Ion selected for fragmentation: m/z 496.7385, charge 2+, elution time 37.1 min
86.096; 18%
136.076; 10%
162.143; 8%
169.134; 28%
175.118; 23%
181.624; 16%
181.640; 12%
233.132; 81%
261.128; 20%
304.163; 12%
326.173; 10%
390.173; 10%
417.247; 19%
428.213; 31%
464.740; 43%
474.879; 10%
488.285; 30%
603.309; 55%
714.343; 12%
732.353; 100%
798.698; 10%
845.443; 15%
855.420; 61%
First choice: M(ox)LEDALER
Assignment confidence: confident
Modified residues: oxidation on M1; Theoretical neutral mass: 991.4644 Da; Precursor error: -2.0 ppm; Matched intensity: 71%; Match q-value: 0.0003; Observed mass: 991.462 Da; Specificity: one end was not made by the enzyme; Stretches of unproven order: none
Annotated peaks: imm(L/I) (86.096); y1 (175.118); a2 (233.132); b2 (261.128); y2 (304.163); b3-CH4SO (326.173); b3 (390.173); y3 (417.247); precursor-CH4SO(2+) (464.740); y4 (488.285); y5 (603.309); y6-H2O (714.343); y6 (732.353); y7 (845.443)

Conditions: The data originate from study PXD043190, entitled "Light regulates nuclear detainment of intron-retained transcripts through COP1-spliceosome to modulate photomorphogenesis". The sample under study is from Arabidopsis thaliana. Experimental condition: genotype: DCS2 overexpression (YFP tag); treatment: immunoprecipitation bait DCS2 (YFP tag). Proteins were subjected to digestion with trypsin. Setup: Orbitrap Fusion, HCD.